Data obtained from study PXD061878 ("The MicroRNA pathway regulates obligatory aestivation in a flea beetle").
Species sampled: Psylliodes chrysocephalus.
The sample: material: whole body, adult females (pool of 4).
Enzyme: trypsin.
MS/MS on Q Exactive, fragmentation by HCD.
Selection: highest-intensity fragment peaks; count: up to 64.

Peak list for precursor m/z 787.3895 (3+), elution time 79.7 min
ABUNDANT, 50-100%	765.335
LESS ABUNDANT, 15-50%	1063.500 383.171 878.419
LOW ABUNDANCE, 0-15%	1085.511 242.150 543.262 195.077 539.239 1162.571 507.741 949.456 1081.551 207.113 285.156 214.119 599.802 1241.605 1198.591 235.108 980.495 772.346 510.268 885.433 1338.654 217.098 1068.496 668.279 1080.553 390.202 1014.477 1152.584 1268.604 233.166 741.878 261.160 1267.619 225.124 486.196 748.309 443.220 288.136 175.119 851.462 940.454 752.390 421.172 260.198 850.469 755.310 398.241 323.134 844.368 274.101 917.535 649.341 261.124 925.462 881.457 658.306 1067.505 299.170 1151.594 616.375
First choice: LQSDVDNIEAIVNALPEGC[Carbamidomethyl]FR
How sure: high
Modified residues: carbamidomethylation on C19
Molecular formula: C101H162N28O35S
Calculated mass: 2359.1478 Da
Mass error: -0.5 ppm
Share of listed intensity explained: 59%
Protein: Laminin subunit gamma-1 (PSYICH_LOCUS1094, A0A9P0G280)
Protein positions: 1584-1604
Species: Psylliodes chrysocephalus
Marked peaks:
mz,ion
175.119,y1
214.119,int VN
225.124,b2-NH3
242.150,b2
285.156,int VNA
299.170,int NAL
383.171,y6 2+
398.241,int AIVN
539.239,y4
658.306,b6
668.279,y5
748.309,y6-NH3
765.335,y6
772.346,b7
878.419,y7
885.433,b8
949.456,y8
1014.477,b9
1063.500,y9
1067.505,b10-H2O
1085.511,b10
1162.571,y10
1198.591,b11